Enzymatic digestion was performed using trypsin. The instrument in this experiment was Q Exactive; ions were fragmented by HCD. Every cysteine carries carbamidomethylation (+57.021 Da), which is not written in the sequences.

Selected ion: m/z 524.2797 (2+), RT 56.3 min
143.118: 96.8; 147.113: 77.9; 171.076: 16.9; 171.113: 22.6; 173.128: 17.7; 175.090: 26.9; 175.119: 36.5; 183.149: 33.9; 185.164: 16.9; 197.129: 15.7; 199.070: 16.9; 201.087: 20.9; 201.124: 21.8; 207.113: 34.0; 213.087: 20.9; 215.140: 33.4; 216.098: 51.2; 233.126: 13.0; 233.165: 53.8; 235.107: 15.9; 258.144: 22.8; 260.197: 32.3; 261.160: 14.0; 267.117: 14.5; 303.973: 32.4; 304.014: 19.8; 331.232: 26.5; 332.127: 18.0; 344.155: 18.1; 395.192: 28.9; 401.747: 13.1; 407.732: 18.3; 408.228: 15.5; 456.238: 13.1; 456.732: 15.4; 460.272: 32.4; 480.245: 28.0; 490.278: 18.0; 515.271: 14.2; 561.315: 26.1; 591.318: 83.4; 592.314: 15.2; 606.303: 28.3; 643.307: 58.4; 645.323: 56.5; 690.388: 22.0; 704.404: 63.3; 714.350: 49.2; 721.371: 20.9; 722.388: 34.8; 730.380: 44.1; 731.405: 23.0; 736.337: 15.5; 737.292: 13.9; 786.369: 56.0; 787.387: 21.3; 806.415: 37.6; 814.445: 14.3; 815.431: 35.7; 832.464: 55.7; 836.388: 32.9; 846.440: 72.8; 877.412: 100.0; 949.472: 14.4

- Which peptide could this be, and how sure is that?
  TNQLMEALK (confident, 99%)

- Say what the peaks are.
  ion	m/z
y5	591.318
y1	147.113
y6	704.404
y7	832.464
b2	216.098
y7-17	815.431
y4	460.272
y2	260.197
y3	331.232
y7-18(2+)	407.732
b3	344.155
internal MEA	332.127
b2-17	199.070
y7-17(2+)	408.228
y7-18	814.445
p-18(2+)	515.271

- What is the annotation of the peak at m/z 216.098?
  Peak m/z 216.098 -> b2: the first 2 residues (TN), charge 1+.